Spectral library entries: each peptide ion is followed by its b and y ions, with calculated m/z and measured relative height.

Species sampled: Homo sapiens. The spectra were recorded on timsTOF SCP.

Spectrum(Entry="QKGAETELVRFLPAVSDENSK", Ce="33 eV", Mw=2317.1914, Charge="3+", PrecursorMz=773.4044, mass_to_charge=[348.19, 473.73, 477.23, 679.29, 686.88, 731.39, 770.93, 820.46, 849.39, 852.45, 921.49, 946.45, 1003.02, 1031.53], y=[31, 49, 62, 39, 32, 66, 100, 32, 57, 23, 62, 39, 75, 41], ann=["y(3)", "y(9)²⁺", "y(4)", "y(6)", "b(12)²⁺", "y(13)²⁺", "b(14)²⁺", "b(15)²⁺", "y(8)", "y(15)²⁺", "b(17)²⁺", "y(9)", "y(18)²⁺", "y(19)²⁺"])

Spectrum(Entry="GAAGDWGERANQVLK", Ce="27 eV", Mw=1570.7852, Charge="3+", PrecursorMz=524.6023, mass_to_charge=[260.20, 359.27, 372.15, 487.32, 507.79, 543.24, 600.83, 607.27, 658.34, 686.85, 722.37], y=[22, 33, 15, 17, 46, 41, 33, 9, 22, 72, 100], ann=["y(2)", "y(3)", "b(5)", "y(4)", "y(9)²⁺", "b(11)²⁺", "y(10)²⁺", "b(12)²⁺", "y(11)²⁺", "y(12)²⁺", "y(13)²⁺"])

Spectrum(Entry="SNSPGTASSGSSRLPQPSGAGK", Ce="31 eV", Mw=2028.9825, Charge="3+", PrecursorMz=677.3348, mass_to_charge=[289.11, 443.19, 615.27, 664.85, 708.37, 741.39, 743.88, 794.41, 871.45], y=[88, 89, 65, 80, 77, 57, 100, 73, 86], ann=["b(3)", "b(5)", "b(7)", "y(14)²⁺", "y(15)²⁺", "y(8)", "y(16)²⁺", "y(17)²⁺", "y(19)²⁺"])

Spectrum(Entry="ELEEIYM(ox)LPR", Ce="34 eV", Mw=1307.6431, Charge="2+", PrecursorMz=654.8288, mass_to_charge=[272.17, 372.18, 385.26, 501.22, 532.29, 695.35, 808.44, 937.48, 1037.49], y=[100, 64, 51, 40, 55, 79, 45, 72, 62], ann=["y(2)", "b(3)", "y(3)", "b(4)", "y(4)", "y(5)", "y(6)", "y(7)", "b(8)"])

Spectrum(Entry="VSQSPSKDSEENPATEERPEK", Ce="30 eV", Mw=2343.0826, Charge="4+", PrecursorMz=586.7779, mass_to_charge=[315.17, 329.68, 373.21, 415.21, 444.72, 480.24, 528.77, 529.31, 585.79, 586.28, 587.76, 644.79, 650.31, 658.35, 714.38, 787.39, 815.86, 879.91, 888.44, 923.43, 959.48, 971.95, 1015.47, 1056.53, 1174.52], y=[38, 55, 43, 69, 50, 65, 100, 26, 37, 29, 41, 41, 30, 45, 45, 35, 29, 41, 69, 77, 44, 47, 41, 31, 28], ann=["b(3)", "y(5)²⁺", "y(3)", "b(8)²⁺", "y(7)²⁺", "y(8)²⁺", "y(9)²⁺", "y(4)", "y(10)²⁺", "b(6)", "b(11)²⁺", "b(12)²⁺", "y(11)²⁺", "y(5)", "b(7)", "y(6)", "y(14)²⁺", "y(15)²⁺", "y(7)", "y(16)²⁺", "y(8)", "y(17)²⁺", "y(18)²⁺", "y(9)", "b(11)"])

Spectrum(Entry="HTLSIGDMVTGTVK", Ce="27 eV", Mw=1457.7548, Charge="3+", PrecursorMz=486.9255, mass_to_charge=[239.11, 246.18, 347.23, 352.20, 404.25, 439.23, 505.30, 552.31, 604.37, 609.34, 724.36, 735.41, 855.40, 907.46], y=[59, 36, 37, 79, 55, 40, 100, 50, 95, 47, 50, 39, 37, 51], ann=["b(2)", "y(2)", "y(3)", "b(3)", "y(4)", "b(4)", "y(5)", "b(5)", "y(6)", "b(6)", "b(7)", "y(7)", "b(8)", "y(9)"])

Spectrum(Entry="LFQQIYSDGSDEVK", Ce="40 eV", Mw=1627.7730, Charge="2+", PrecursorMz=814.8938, mass_to_charge=[246.18, 261.16, 375.22, 389.22, 490.25, 517.28, 577.28, 630.36, 634.30, 749.33, 793.42, 836.36, 880.46, 999.43, 1112.51, 1240.57], y=[54, 51, 41, 53, 49, 100, 34, 68, 31, 52, 34, 89, 49, 23, 30, 40], ann=["y(2)", "b(2)", "y(3)", "b(3)", "y(4)", "b(4)", "y(5)", "b(5)", "y(6)", "y(7)", "b(6)", "y(8)", "b(7)", "y(9)", "y(10)", "y(11)"])

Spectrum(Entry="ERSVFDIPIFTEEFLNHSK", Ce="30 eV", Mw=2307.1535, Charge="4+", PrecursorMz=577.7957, mass_to_charge=[286.15, 299.67, 371.20, 472.25, 485.25, 529.29, 598.33, 619.32, 626.30, 731.37, 734.35, 745.40, 847.43, 874.44, 1003.48], y=[47, 6, 51, 35, 51, 38, 75, 67, 49, 60, 57, 26, 38, 50, 100], ann=["b(2)", "y(5)²⁺", "y(3)", "b(4)", "y(4)", "b(9)²⁺", "y(5)", "b(5)", "y(10)²⁺", "y(12)²⁺", "b(6)", "y(6)", "b(7)", "y(7)", "y(8)"])

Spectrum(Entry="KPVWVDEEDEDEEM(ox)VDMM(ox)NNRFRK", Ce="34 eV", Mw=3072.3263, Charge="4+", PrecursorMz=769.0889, mass_to_charge=[325.22, 511.30, 610.37, 614.29, 663.82, 671.79, 725.40, 736.31, 737.34, 800.84, 801.86, 854.44, 866.38, 923.89, 923.90], y=[55, 29, 54, 57, 66, 55, 37, 69, 58, 52, 65, 29, 41, 62, 100], ann=["b(3)", "b(4)", "b(5)", "y(9)²⁺", "y(10)²⁺", "b(11)²⁺", "b(6)", "b(12)²⁺", "y(11)²⁺", "b(13)²⁺", "y(12)²⁺", "b(7)", "y(13)²⁺", "b(15)²⁺", "y(14)²⁺"])

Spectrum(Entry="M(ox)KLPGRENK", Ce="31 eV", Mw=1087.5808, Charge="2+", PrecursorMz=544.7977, mass_to_charge=[261.16, 276.14, 389.22, 390.20, 543.30, 546.30, 603.32, 699.40, 700.37, 813.46, 828.44, 941.55, 942.48], y=[45, 38, 46, 56, 28, 37, 60, 48, 100, 44, 55, 38, 63], ann=["y(2)", "b(2)", "b(3)", "y(3)", "b(5)", "y(4)", "y(5)", "b(6)", "y(6)", "y(7)", "b(7)", "y(8)", "b(8)"])

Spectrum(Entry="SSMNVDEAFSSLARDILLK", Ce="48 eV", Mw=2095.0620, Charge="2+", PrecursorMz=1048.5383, mass_to_charge=[373.28, 420.15, 486.36, 757.49, 1028.65], y=[100, 51, 84, 70, 68], ann=["y(3)", "b(4)", "y(4)", "y(6)", "y(9)"])

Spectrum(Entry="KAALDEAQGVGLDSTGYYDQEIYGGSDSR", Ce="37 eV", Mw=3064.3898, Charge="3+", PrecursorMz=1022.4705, mass_to_charge=[262.15, 377.18, 384.26, 464.21, 492.26, 499.29, 520.77, 521.23, 556.25, 577.31, 578.25, 613.77, 628.33, 634.83, 678.34, 695.30, 699.37, 728.87, 741.32, 757.38, 805.34, 827.43, 838.91, 854.40, 855.87, 884.45, 899.38, 920.44, 977.96, 983.44, 983.52, 1013.44, 1040.54, 1041.95, 1041.98, 1106.51, 1153.62, 1163.05, 1184.02, 1226.53, 1244.58, 1355.68, 1389.59, 1402.63, 1609.68], y=[24, 28, 38, 40, 59, 50, 30, 79, 39, 56, 89, 27, 46, 45, 57, 47, 33, 55, 100, 67, 9, 58, 44, 67, 15, 28, 38, 47, 39, 22, 26, 62, 15, 46, 41, 53, 22, 57, 25, 21, 33, 18, 38, 33, 10], ann=["y(2)", "y(3)", "b(4)", "y(4)", "b(10)²⁺", "b(5)", "b(11)²⁺", "y(5)", "y(10)²⁺", "b(12)²⁺", "y(6)", "y(11)²⁺", "b(6)", "b(13)²⁺", "b(14)²⁺", "y(12)²⁺", "b(7)", "b(15)²⁺", "y(7)", "b(16)²⁺", "y(14)²⁺", "b(8)", "b(17)²⁺", "y(8)", "y(15)²⁺", "b(9)", "y(16)²⁺", "b(18)²⁺", "b(19)²⁺", "y(9)", "b(10)", "y(18)²⁺", "b(11)", "y(19)²⁺", "b(20)²⁺", "b(21)²⁺", "b(12)", "b(22)²⁺", "y(22)²⁺", "y(11)", "b(23)²⁺", "b(14)", "y(12)", "b(27)²⁺", "y(14)"])

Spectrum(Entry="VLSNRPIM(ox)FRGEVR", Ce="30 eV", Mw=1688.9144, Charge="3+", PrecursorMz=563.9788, mass_to_charge=[274.19, 300.19, 382.21, 390.74, 414.23, 460.25, 560.80, 570.34, 615.84, 695.87, 708.87, 739.39, 758.41, 763.42, 780.47, 795.93], y=[100, 35, 39, 24, 58, 42, 43, 35, 45, 46, 31, 8, 64, 30, 21, 35], ann=["y(2)", "b(3)", "y(6)²⁺", "b(7)²⁺", "b(4)", "y(4)", "y(9)²⁺", "b(5)", "b(10)²⁺", "y(11)²⁺", "b(12)²⁺", "y(12)²⁺", "b(13)²⁺", "y(6)", "b(7)", "y(13)²⁺"])